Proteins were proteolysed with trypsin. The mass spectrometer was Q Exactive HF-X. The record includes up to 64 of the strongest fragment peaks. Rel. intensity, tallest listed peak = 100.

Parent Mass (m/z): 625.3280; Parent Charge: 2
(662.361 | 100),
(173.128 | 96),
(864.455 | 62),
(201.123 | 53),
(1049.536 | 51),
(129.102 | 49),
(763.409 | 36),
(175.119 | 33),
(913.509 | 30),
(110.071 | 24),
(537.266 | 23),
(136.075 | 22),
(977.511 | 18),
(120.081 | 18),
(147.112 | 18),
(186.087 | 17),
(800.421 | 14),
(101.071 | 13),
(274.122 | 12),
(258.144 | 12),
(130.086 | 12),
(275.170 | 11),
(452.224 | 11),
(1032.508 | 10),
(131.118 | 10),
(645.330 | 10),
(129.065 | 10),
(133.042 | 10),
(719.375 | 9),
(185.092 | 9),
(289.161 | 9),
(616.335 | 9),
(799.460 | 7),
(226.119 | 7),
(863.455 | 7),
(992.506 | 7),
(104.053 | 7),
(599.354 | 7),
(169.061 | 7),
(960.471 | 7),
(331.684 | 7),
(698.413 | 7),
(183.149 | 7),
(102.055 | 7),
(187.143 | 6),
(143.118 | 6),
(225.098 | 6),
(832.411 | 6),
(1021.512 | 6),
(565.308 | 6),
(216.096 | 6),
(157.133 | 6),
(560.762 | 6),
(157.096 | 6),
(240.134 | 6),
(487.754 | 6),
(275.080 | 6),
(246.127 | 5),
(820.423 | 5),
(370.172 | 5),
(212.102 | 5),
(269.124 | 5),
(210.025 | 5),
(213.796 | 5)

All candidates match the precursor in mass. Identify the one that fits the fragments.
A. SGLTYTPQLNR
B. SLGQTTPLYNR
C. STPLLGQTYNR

Option: B; peptide: SLGQTTPLYNR.

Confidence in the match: very high, 99%
Fragment assignments:
ion	m/z
imm. Q	101.071
imm. Y	136.075
a2	173.128
y1	175.119
int GQ	186.087
b2	201.123
b3-H2O	240.134
b3	258.144
y2	289.161
y5^2	331.684
y3	452.224
y8-H2O^2	487.754
y4	565.308
y5-NH3	645.330
y5	662.361
y6	763.409
y7	864.455
y8	992.506
y9-NH3	1032.508
y9	1049.536